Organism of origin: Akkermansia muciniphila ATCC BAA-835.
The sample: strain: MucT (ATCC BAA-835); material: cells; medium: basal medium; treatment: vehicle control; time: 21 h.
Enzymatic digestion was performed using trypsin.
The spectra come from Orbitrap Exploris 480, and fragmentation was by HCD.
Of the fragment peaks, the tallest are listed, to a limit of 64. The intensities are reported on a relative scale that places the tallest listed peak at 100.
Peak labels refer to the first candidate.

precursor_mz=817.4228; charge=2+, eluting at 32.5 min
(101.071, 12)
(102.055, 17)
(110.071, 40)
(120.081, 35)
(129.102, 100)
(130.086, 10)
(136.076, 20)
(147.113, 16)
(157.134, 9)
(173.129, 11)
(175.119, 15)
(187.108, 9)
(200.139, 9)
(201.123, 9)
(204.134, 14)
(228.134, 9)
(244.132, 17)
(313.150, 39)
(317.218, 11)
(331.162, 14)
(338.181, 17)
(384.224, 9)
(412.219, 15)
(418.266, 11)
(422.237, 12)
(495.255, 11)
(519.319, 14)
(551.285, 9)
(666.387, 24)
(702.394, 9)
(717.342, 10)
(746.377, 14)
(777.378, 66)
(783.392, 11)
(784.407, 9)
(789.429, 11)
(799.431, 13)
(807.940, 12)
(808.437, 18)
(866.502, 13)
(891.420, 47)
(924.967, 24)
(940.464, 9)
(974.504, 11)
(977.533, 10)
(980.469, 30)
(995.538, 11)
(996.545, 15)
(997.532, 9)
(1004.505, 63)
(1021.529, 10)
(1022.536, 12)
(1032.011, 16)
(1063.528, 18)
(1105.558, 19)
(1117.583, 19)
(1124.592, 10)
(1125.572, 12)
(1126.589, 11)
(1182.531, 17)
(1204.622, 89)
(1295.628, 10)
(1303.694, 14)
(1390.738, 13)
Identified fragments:
- y1+, 147.11
- y3+, 422.24
- y4+, 551.29
- y6+, 777.38
- y7+, 891.42
- y8+, 1004.51
- y9+, 1117.58
- y10+, 1204.62
- y11+, 1303.69
- y12+, 1390.74
- b3+, 244.13
- b4+, 331.16
- y1-H2O+, 129.10
- y1-NH3+, 130.09
- b4-H2O+, 313.15
- b5-H2O+, 412.22
- imm(Q), 101.07
- imm(E), 102.06
- imm(F), 120.08
Sequence: SGVSVSIINPEEFQK - 0.99
Mods: none | Molecular formula: C72H116N18O25 | Calculated mass: 1632.8359 Da | Error: -3.0 ppm | Explained intensity: 50% | Backbone bonds with an ion: 10 of 14 | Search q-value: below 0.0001 | From protein: TonB-dependent receptor (Amuc_1684, B2UM58) | Observed mass: 1632.831 Da
Probable second peptide in the scan: KIYIAADKSNFNESLSNNQEESIFTTLGK (4+, m/z 816.16): y2+ 204.13, y3+ 317.22, y4+ 418.27, y6+ 666.39, y8+ 866.50, y9+ 995.54, y10+ 1124.59